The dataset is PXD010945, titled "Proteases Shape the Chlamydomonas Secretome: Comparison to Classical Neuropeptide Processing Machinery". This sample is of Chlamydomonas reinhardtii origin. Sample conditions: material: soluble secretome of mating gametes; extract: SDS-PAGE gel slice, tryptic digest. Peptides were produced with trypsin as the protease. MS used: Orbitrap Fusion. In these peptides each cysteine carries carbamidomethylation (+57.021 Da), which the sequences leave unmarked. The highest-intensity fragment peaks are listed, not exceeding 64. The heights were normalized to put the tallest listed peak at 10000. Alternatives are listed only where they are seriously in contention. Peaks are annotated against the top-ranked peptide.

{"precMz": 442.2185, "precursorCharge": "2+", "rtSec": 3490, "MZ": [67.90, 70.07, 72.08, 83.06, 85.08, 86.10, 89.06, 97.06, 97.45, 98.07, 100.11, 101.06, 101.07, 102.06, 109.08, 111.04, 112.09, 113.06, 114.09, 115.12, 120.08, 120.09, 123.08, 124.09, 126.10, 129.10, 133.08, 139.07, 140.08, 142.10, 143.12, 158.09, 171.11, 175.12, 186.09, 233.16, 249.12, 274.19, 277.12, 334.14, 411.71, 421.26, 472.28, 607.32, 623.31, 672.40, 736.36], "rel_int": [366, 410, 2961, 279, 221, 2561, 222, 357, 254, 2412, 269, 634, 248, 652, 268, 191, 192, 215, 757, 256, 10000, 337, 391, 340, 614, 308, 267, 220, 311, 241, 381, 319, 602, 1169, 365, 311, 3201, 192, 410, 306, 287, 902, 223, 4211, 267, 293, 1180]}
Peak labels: 120.08 F immonium, 607.32 y5, 249.12 a2, 72.08 V immonium, 736.36 y6, 175.12 y1, 421.26 y3, 102.06 E immonium, 277.12 b2, 158.09 y1-NH3, 334.14 b3, 112.09 R-NH3 immonium, 274.19 y2
Candidate peptides:
* FEGEFVR, probability 99%
Modified residues: none; Formula: C41H58N10O12; Theoretical neutral mass: 882.4236 Da; Error: -1.3 ppm; Matched intensity: 62%; Protein: Flagellar radial spoke protein 1 (RSP1, Q27YU0); Taxon: Chlamydomonas reinhardtii; Precursor neutral mass: 882.422 Da; Order not shown by the fragments: none